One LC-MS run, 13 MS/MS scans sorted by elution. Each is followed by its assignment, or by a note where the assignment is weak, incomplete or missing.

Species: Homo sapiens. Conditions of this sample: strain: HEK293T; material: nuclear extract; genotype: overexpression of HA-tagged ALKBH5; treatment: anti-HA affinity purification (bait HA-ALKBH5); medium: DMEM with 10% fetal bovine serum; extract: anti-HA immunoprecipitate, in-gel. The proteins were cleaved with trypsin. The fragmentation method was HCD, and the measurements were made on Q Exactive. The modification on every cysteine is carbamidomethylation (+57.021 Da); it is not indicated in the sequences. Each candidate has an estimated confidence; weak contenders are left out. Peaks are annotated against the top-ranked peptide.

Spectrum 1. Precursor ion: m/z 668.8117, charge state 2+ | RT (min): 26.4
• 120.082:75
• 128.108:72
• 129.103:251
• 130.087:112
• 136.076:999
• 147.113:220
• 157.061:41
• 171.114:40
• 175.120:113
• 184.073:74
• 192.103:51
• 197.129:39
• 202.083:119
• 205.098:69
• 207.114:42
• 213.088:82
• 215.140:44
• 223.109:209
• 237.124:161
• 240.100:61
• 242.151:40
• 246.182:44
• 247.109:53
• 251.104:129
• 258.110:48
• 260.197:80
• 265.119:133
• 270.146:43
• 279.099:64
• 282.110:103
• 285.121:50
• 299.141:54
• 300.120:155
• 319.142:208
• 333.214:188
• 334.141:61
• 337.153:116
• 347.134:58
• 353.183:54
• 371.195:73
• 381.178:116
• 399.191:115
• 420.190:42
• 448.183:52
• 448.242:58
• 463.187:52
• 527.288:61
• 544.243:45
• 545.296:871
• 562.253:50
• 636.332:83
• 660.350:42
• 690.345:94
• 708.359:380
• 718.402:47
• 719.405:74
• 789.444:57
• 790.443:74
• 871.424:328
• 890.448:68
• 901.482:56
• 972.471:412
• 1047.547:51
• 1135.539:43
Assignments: [(147.113, "y1"), (246.182, "y2"), (333.214, "y3"), (448.242, "y4"), (545.296, "y5"), (708.359, "y6"), (871.424, "y7"), (972.471, "y8"), (1135.539, "y9"), (202.083, "b3"), (129.103, "y1-H2O"), (130.087, "y1-NH3"), (527.288, "y5-H2O"), (690.345, "y6-H2O"), (184.073, "b3-H2O"), (347.134, "b4-H2O"), (448.183, "b5-H2O"), (213.088, "internal PD"), (223.109, "internal SY-CO"), (237.124, "internal YT-CO"), (247.109, "internal YT-H2O"), (251.104, "internal SY"), (265.119, "internal YT"), (282.110, "internal PDS-H2O"), (300.120, "internal PDS"), (399.191, "internal PDSV"), (463.187, "internal YPDS"), (136.076, "imm Y")]
Top hit: GGSYTYYPDSVK
Confidence: near certain, 99%
Precursor error: +7.9 ppm
Bond coverage: 9 of 11
Order taken from the database: G1-S3

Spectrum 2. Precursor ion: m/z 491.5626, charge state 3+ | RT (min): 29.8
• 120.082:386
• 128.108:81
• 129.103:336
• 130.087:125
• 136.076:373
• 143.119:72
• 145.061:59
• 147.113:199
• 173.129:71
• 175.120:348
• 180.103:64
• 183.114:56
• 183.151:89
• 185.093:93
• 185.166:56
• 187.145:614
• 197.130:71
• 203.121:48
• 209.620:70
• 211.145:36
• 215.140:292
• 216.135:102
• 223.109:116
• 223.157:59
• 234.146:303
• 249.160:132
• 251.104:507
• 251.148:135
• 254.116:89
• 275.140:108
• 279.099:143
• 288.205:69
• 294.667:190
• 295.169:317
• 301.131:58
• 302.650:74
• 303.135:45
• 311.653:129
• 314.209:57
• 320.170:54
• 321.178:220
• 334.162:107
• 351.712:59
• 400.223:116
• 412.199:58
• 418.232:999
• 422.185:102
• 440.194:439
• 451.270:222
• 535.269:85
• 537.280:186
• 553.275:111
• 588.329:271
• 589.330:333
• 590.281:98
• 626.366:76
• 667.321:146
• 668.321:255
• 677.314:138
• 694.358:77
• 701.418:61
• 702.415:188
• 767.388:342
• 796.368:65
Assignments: [(147.113, "y1"), (234.146, "y2"), (321.178, "y3"), (418.232, "y4"), (209.620, "y4²⁺"), (590.281, "y6"), (677.314, "y7"), (303.135, "b2"), (440.194, "b3"), (553.275, "b4"), (667.321, "b5"), (334.162, "b5²⁺"), (796.368, "b6"), (129.103, "y1-H2O"), (130.087, "y1-NH3"), (216.135, "y2-H2O"), (400.223, "y4-H2O"), (422.185, "b3-H2O"), (535.269, "b4-H2O"), (275.140, "a2"), (412.199, "a3"), (120.082, "imm F")]
Top hit: [+26.0157]-EFHLNESGDPSSK
Confidence: very likely, 90%
Precursor error: +5.4 ppm
Bond coverage: 10 of 12
Order taken from the database: E1-F2, G8-D9

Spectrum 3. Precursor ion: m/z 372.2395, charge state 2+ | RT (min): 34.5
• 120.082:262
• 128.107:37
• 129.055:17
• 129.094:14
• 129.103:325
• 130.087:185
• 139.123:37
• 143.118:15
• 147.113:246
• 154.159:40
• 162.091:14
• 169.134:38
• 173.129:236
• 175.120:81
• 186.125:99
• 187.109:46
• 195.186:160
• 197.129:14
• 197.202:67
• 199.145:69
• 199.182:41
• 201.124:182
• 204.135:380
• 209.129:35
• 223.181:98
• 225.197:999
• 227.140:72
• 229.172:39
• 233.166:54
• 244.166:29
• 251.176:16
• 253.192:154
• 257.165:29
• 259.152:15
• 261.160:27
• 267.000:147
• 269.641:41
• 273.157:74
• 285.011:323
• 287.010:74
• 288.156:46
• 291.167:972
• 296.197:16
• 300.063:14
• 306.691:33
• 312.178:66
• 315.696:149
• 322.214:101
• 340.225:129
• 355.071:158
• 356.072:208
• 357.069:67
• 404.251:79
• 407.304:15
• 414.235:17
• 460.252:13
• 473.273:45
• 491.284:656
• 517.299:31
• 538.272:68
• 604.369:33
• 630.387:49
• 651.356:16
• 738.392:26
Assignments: [(147.113, "y1"), (204.135, "y2"), (291.167, "y3"), (404.251, "y4"), (491.284, "y5"), (604.369, "y6"), (253.192, "b2"), (340.225, "b3"), (129.103, "y1-H2O"), (130.087, "y1-NH3"), (186.125, "y2-H2O"), (187.109, "y2-NH3"), (273.157, "y3-H2O"), (473.273, "y5-H2O"), (322.214, "b3-H2O"), (225.197, "a2"), (173.129, "internal LS-CO"), (201.124, "internal LS"), (288.156, "internal SIS")]
Top hit: [+26.0157]-LLSISGK
Confidence: likely, 80%
Runners-up: another sequence or form (long shot, 20%)

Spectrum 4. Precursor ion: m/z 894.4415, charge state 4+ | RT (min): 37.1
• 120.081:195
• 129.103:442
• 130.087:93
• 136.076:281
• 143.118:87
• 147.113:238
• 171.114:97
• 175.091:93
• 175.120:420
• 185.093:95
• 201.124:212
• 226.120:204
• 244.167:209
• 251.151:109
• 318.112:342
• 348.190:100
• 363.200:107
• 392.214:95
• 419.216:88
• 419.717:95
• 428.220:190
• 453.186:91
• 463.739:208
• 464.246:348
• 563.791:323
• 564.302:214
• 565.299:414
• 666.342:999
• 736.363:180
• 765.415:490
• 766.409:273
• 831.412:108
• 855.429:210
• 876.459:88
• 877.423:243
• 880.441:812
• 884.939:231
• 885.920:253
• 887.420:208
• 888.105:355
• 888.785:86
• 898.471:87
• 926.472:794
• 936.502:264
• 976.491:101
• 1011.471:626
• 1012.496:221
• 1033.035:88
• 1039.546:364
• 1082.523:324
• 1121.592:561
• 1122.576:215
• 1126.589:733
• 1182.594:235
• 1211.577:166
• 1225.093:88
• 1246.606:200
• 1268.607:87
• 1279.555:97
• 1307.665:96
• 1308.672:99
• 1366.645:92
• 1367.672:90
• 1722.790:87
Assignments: [(175.120, "y1"), (363.200, "y3"), (464.246, "y4"), (565.299, "y5"), (666.342, "y6"), (765.415, "y7"), (880.441, "y8"), (1011.471, "y9"), (1082.523, "y10"), (1211.577, "y11"), (1225.093, "y23²⁺"), (1268.607, "y24²⁺"), (855.429, "b8"), (428.220, "b8²⁺"), (926.472, "b9"), (463.739, "b9²⁺"), (1039.546, "b10"), (1126.589, "b11"), (563.791, "b11²⁺"), (877.423, "b16²⁺"), (976.491, "b18²⁺"), (1033.035, "b19²⁺"), (1182.594, "b23²⁺"), (419.216, "b8-H2O²⁺"), (898.471, "a9"), (143.118, "internal LG-CO"), (171.114, "internal LG"), (185.093, "internal SP"), (201.124, "internal LS"), (318.112, "internal AMD"), (136.076, "imm Y")]
Top hit: TERPVNSAALSPN[+0.9840]YDHVVLGGGQEAMDVTTTSTR
Confidence: very likely, 85%
Runners-up: another sequence or form (long shot, 15%)
Precursor error: +10.2 ppm
Bond coverage: 17 of 33
Organism: Homo sapiens
Order taken from the database: T1-A8, P12-H16, G20-Q23, S32-T33

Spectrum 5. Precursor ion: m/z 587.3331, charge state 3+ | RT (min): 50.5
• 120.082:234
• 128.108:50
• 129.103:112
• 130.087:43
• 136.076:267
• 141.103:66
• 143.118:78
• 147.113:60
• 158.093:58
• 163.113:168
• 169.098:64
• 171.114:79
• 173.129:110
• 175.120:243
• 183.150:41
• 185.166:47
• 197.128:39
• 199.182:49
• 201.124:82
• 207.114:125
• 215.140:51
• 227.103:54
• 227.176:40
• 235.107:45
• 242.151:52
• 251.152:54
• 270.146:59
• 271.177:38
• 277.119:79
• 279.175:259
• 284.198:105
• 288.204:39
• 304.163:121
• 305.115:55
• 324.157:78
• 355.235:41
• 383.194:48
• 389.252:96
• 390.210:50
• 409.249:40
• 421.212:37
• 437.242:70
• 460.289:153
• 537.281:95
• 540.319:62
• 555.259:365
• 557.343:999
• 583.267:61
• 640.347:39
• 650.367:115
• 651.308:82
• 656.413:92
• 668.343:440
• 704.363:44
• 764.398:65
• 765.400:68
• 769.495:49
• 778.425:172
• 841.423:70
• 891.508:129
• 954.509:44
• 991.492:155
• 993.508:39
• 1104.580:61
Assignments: [(175.120, "y1"), (288.204, "y2"), (389.252, "y3"), (460.289, "y4"), (557.343, "y5"), (279.175, "y5²⁺"), (656.413, "y6"), (769.495, "y7"), (305.115, "b2"), (555.259, "b4"), (668.343, "b5"), (765.400, "b6"), (991.492, "b8"), (1104.580, "b9"), (158.093, "y1-NH3"), (271.177, "y2-NH3"), (540.319, "y5-NH3"), (277.119, "a2"), (640.347, "a5"), (141.103, "internal PA-CO"), (169.098, "internal PA"), (197.128, "internal VP"), (215.140, "internal TL"), (227.103, "internal PE"), (251.152, "internal LH"), (270.146, "internal PAT"), (324.157, "internal PPE"), (437.242, "internal LPPE"), (136.076, "imm Y")]
Top hit: [+26.0157]-DYLHLPPEIVPATLR
Confidence: very likely, 85%
Runners-up: another sequence or form (long shot, 15%)
Precursor error: +6.0 ppm
Bond coverage: 11 of 14
Organism: Homo sapiens
Order taken from the database: D1-Y2, L3-H4, P7-E8

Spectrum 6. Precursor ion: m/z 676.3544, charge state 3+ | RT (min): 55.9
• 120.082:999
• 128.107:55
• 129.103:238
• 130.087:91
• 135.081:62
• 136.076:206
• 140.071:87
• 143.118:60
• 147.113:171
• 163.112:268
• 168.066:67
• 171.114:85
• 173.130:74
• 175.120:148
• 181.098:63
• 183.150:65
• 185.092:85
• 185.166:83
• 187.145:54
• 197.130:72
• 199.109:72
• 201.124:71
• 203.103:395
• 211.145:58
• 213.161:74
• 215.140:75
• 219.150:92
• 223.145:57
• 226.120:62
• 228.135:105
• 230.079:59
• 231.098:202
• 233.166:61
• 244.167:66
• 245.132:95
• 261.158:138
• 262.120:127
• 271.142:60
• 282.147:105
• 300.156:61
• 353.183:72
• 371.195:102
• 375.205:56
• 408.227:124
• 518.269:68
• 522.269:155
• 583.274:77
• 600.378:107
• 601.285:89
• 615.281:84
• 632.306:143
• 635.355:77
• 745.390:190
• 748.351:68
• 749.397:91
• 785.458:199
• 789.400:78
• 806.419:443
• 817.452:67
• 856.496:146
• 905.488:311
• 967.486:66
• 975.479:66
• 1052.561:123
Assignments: [(147.113, "y1"), (261.158, "y2"), (408.227, "y3"), (522.269, "y4"), (635.355, "y5"), (749.397, "y6"), (375.205, "y6²⁺"), (806.419, "y7"), (905.488, "y8"), (1052.561, "y9"), (231.098, "b2"), (601.285, "b6"), (748.351, "b7"), (975.479, "b9"), (129.103, "y1-H2O"), (130.087, "y1-NH3"), (789.400, "y7-NH3"), (518.269, "y9-NH3²⁺"), (583.274, "b6-H2O"), (203.103, "a2"), (300.156, "a3"), (171.114, "internal PT-CO"), (181.098, "internal PT-H2O"), (199.109, "internal PT"), (228.135, "internal NL"), (262.120, "internal FN"), (271.142, "internal VGN"), (371.195, "internal PTTA"), (632.306, "internal PTTAFN"), (120.082, "imm F")]
Top hit: TEPTTAFNLFVGNLNFNK
Confidence: near certain, 99%
Precursor error: +12.5 ppm
Bond coverage: 12 of 17
Organism: Homo sapiens
Order taken from the database: T1-E2, P3-A6, N8-L9

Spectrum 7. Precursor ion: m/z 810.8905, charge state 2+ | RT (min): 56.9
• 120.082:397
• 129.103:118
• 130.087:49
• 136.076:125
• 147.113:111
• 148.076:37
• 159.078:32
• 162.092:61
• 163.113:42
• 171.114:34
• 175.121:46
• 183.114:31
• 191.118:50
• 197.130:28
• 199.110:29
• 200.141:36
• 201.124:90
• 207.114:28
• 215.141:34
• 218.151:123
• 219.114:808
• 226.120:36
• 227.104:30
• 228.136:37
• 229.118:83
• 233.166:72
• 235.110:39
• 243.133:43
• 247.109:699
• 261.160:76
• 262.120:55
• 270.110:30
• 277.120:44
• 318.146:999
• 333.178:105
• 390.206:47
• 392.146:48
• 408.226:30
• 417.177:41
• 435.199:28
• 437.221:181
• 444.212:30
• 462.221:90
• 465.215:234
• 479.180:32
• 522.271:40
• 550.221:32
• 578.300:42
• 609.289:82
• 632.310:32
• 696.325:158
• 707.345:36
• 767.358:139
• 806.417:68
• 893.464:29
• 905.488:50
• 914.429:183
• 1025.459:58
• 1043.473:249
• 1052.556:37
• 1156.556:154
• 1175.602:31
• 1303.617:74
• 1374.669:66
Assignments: [(147.113, "y1"), (218.151, "y2"), (333.178, "y3"), (462.221, "y4"), (609.289, "y5"), (696.325, "y6"), (767.358, "y7"), (914.429, "y8"), (1043.473, "y9"), (1156.556, "y10"), (1303.617, "y11"), (1374.669, "y12"), (247.109, "b2"), (318.146, "b3"), (465.215, "b4"), (578.300, "b5"), (707.345, "b6"), (129.103, "y1-H2O"), (130.087, "y1-NH3"), (200.141, "y2-H2O"), (201.124, "y2-NH3"), (444.212, "y4-H2O"), (1025.459, "y9-H2O"), (219.114, "a2"), (437.221, "a4"), (159.078, "internal AS"), (207.114, "internal YA-CO"), (215.141, "internal IE-CO"), (233.166, "internal FI-CO"), (235.110, "internal YA"), (243.133, "internal IE"), (261.160, "internal FI"), (277.120, "internal EF"), (390.206, "internal FIE"), (392.146, "internal FED"), (479.180, "internal SFED"), (120.082, "imm F"), (136.076, "imm Y")]
Top hit: [+26.0157]-GYAFIEFASFEDAK
Confidence: very likely, 90%
Precursor error: +9.7 ppm
Bond coverage: 12 of 13
Organism: Homo sapiens
Order taken from the database: G1-Y2

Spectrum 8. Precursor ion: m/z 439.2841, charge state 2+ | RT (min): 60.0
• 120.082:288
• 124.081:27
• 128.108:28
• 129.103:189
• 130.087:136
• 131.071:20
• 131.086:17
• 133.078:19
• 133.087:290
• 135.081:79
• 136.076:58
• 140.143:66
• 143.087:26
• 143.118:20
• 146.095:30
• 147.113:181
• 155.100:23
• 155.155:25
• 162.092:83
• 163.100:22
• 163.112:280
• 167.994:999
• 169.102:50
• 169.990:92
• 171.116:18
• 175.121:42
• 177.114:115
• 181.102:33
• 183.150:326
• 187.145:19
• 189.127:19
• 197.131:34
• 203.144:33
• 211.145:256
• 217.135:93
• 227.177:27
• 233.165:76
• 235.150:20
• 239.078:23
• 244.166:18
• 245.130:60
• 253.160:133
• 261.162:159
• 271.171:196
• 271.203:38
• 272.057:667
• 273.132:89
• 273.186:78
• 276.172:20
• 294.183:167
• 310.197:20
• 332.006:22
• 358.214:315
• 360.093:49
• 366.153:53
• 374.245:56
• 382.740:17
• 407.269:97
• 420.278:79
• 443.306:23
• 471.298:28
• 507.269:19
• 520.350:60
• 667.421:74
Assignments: [(147.113, "y1"), (294.183, "y2"), (407.269, "y3"), (520.350, "y4"), (667.421, "y5"), (211.145, "b2"), (358.214, "b3"), (471.298, "b4"), (129.103, "y1-H2O"), (130.087, "y1-NH3"), (276.172, "y2-H2O"), (183.150, "a2"), (443.306, "a4"), (374.245, "internal FLL"), (120.082, "imm F")]
Top hit: [+26.0157]-LAFLLFK
Confidence: very likely, 85%
Runners-up: another sequence or form (long shot, 15%)
Precursor error: +7.2 ppm
Bond coverage: 5 of 6
Organism: Homo sapiens
Order taken from the database: L1-A2

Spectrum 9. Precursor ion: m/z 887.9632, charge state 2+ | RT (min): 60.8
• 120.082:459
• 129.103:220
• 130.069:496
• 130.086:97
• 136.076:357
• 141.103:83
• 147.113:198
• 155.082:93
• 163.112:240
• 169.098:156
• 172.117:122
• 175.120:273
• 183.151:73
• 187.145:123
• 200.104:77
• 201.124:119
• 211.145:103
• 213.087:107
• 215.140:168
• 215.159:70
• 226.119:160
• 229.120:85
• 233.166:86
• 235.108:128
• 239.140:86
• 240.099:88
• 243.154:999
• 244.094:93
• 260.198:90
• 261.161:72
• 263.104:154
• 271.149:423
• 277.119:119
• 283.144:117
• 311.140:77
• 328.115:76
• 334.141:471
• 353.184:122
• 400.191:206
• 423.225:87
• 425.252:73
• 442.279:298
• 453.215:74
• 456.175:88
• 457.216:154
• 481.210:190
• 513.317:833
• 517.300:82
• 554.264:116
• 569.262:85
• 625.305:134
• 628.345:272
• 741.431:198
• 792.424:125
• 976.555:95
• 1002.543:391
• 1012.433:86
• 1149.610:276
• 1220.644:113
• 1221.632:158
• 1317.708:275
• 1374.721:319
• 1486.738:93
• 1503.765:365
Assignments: [(147.113, "y1"), (260.198, "y2"), (517.300, "y5"), (792.424, "y7"), (976.555, "y9"), (129.103, "y1-H2O"), (130.086, "y1-NH3"), (120.082, "imm F")]
Top hit: QVEQDAQALFQAGELK
Confidence: toss-up, 50%
Runners-up: another sequence or form (toss-up, 50%)

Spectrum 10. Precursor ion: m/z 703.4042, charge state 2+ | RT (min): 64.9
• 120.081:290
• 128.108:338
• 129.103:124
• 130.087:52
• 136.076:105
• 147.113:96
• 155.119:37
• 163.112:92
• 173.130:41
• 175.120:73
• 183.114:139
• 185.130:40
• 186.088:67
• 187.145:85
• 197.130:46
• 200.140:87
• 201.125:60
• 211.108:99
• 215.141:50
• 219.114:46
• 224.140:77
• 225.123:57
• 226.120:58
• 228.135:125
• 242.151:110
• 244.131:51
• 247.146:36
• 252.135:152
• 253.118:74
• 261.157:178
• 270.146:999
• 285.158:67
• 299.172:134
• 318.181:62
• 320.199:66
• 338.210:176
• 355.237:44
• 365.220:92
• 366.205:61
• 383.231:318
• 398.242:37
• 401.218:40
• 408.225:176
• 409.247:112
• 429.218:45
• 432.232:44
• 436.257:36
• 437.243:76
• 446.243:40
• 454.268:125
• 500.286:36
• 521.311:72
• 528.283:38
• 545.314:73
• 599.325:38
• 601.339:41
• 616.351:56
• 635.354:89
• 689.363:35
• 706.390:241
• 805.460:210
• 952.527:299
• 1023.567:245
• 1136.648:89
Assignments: [(147.113, "y1"), (261.157, "y2"), (408.225, "y3"), (521.311, "y4"), (635.354, "y5"), (706.390, "y6"), (805.460, "y7"), (952.527, "y8"), (1023.567, "y9"), (1136.648, "y10"), (270.146, "b2"), (383.231, "b3"), (454.268, "b4"), (601.339, "b5"), (129.103, "y1-H2O"), (130.087, "y1-NH3"), (244.131, "y2-NH3"), (689.363, "y6-NH3"), (252.135, "b2-H2O"), (253.118, "b2-NH3"), (365.220, "b3-H2O"), (366.205, "b3-NH3"), (436.257, "b4-H2O"), (437.243, "b4-NH3"), (128.108, "a1"), (242.151, "a2"), (355.237, "a3"), (185.130, "internal LA"), (186.088, "internal AN"), (200.140, "internal NL-CO"), (219.114, "internal AF"), (228.135, "internal NL"), (247.146, "internal FV"), (285.158, "internal VAN"), (299.172, "internal NLA"), (318.181, "internal AFV"), (398.242, "internal VANL"), (446.243, "internal NLAF"), (120.081, "imm F")]
Top hit: [+42.0106]-LNLAFVANLFNK
Confidence: likely, 65%
Runners-up: another sequence or form (long shot, 35%)

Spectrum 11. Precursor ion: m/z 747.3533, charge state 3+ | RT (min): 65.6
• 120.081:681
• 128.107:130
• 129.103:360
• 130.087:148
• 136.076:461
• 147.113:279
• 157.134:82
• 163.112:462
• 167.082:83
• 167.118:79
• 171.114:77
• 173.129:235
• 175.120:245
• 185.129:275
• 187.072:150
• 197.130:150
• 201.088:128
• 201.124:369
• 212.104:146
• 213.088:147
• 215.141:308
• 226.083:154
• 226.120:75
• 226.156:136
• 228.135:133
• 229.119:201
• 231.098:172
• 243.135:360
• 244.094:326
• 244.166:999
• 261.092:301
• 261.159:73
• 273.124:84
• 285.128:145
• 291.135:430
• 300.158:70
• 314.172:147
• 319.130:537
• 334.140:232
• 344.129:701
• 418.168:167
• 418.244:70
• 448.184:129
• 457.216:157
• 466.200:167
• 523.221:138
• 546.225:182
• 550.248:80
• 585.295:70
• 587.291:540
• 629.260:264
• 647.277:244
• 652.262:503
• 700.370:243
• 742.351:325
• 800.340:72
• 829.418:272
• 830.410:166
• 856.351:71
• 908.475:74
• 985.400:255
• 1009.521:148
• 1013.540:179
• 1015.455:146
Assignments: [(147.113, "y1"), (244.166, "y2"), (587.291, "y5"), (700.370, "y6"), (829.418, "y7"), (1013.540, "y9"), (319.130, "b2"), (466.200, "b3"), (523.221, "b4"), (652.262, "b5"), (856.351, "b7"), (985.400, "b8"), (129.103, "y1-H2O"), (130.087, "y1-NH3"), (226.156, "y2-H2O"), (448.184, "b3-H2O"), (291.135, "a2"), (157.134, "internal AI-CO"), (185.129, "internal AI"), (187.072, "internal GE"), (201.088, "internal EA"), (213.088, "internal DP"), (215.141, "internal EI-CO"), (243.135, "internal EI"), (300.158, "internal GEI"), (314.172, "internal IEA"), (334.140, "internal FGE"), (344.129, "internal PMD"), (457.216, "internal LPMD"), (120.081, "imm F"), (136.076, "imm Y")]
Top hit: [+26.0157]-EYFGEFGEIEAIELPMDPK
Confidence: very likely, 90%
Precursor error: -0.6 ppm
Bond coverage: 12 of 18
Organism: Homo sapiens
Order taken from the database: E1-Y2, F6-G7, I9-E10, A11-I12, P15-D17

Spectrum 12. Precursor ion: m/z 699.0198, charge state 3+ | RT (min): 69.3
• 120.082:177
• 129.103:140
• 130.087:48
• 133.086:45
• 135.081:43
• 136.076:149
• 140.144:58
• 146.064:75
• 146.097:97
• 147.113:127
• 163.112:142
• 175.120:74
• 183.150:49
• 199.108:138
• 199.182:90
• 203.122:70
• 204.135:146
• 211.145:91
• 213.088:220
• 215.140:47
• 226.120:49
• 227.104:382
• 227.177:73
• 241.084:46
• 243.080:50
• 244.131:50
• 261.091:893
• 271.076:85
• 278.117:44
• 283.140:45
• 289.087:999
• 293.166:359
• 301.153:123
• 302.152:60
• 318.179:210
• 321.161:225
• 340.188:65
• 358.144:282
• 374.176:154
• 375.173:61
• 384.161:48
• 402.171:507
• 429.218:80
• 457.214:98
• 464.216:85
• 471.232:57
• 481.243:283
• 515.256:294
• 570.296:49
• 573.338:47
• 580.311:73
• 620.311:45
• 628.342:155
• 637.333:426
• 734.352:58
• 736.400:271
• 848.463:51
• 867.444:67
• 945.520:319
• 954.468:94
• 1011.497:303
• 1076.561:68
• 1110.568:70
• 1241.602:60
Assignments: [(147.113, "y1"), (204.135, "y2"), (318.179, "y3"), (481.243, "y4"), (580.311, "y5"), (637.333, "y6"), (736.400, "y7"), (867.444, "y8"), (954.468, "y9"), (1011.497, "y10"), (1110.568, "y11"), (1241.602, "y12"), (734.352, "y14²⁺"), (289.087, "b2"), (402.171, "b3"), (515.256, "b4"), (628.342, "b5"), (129.103, "y1-H2O"), (130.087, "y1-NH3"), (301.153, "y3-NH3"), (464.216, "y4-NH3"), (620.311, "y6-NH3"), (271.076, "b2-H2O"), (384.161, "b3-H2O"), (261.091, "a2"), (374.176, "a3"), (183.150, "internal LP-CO"), (199.108, "internal PE-CO"), (199.182, "internal II-CO"), (211.145, "internal LP"), (226.120, "internal VGS-H2O"), (227.104, "internal PE"), (227.177, "internal II"), (244.131, "internal VGS"), (278.117, "internal YN"), (340.188, "internal LPE"), (358.144, "internal PEM"), (375.173, "internal MVGS"), (457.214, "internal PEMV"), (471.232, "internal LPEM"), (136.076, "imm Y")]
Top hit: [+26.0157]-DM[+15.9949]IILPEMVGSMVGVYNGK
Confidence: very likely, 90%
Precursor error: +8.4 ppm
Bond coverage: 16 of 18
Organism: Homo sapiens
Order taken from the database: D1-M2, P6-E7

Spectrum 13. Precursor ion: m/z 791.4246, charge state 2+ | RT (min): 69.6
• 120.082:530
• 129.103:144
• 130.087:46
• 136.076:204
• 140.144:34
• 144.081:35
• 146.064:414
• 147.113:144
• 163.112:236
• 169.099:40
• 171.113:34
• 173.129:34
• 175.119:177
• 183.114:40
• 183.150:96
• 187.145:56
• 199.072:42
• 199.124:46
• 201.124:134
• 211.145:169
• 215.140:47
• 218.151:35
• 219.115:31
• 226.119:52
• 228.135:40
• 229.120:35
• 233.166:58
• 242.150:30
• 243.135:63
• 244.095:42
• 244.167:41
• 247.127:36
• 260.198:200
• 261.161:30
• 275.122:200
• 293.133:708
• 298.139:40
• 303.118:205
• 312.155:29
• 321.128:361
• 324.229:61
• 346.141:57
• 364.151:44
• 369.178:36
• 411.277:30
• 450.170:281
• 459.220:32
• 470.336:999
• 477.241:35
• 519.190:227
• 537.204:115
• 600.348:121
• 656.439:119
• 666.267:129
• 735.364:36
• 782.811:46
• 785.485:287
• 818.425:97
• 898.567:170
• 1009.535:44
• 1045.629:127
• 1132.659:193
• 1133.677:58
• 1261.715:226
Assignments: [(147.113, "y1"), (260.198, "y2"), (470.336, "y4"), (656.439, "y6"), (785.485, "y7"), (898.567, "y8"), (1045.629, "y9"), (1132.659, "y10"), (1261.715, "y11"), (321.128, "b2"), (450.170, "b3"), (537.204, "b4"), (129.103, "y1-H2O"), (130.087, "y1-NH3"), (303.118, "b2-H2O"), (519.190, "b4-H2O"), (666.267, "b5-H2O"), (146.064, "a1"), (293.133, "a2"), (183.150, "internal PL-CO"), (211.145, "internal PL"), (215.140, "internal IE-CO"), (233.166, "internal FI-CO"), (243.135, "internal IE"), (261.161, "internal FI"), (324.229, "internal PLL"), (346.141, "internal FES-H2O"), (364.151, "internal FES"), (120.082, "imm F")]
Top hit: [+42.0106]-MFESFIESVPLLK
Confidence: very likely, 85%
Runners-up: another sequence or form (long shot, 15%)
Precursor error: +11.8 ppm
Bond coverage: 9 of 12
Organism: Homo sapiens
Order taken from the database: M1-F2, S8-V9, P10-L11